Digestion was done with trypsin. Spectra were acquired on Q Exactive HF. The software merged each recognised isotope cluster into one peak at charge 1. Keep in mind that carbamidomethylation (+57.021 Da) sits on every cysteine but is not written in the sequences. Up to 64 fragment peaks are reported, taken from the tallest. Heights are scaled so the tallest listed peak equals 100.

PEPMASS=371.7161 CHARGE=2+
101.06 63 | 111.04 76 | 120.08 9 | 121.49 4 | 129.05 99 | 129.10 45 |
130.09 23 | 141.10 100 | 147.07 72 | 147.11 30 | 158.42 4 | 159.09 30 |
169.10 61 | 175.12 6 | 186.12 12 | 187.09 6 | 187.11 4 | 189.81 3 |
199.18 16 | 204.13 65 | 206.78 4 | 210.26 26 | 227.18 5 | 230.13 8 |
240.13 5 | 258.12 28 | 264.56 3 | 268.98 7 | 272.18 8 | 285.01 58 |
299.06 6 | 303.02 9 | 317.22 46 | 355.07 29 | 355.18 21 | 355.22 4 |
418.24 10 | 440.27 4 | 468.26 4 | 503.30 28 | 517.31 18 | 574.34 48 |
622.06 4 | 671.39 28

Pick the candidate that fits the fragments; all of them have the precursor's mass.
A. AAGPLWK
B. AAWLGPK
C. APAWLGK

Best fit: C
b and y ions with a match: 2 for A, 2 for B and 8 for C.

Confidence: 0.90
Lower-ranked matches: APAWIGK - 0.10
Fragment annotation, taking the likeliest candidate: 147.11: y1, 204.13: y2, 317.22: y3, 503.30: y4, 574.34: y5, 671.39: y6, 169.10: b2, 240.13: b3, 129.10: y1-H2O, 130.09: y1-NH3, 186.12: y2-H2O, 187.11: y2-NH3, 141.10: a2, 230.13: internal AW-CO, 258.12: internal AW, 355.18: internal PAW, 468.26: internal PAWL, 159.09: immonium W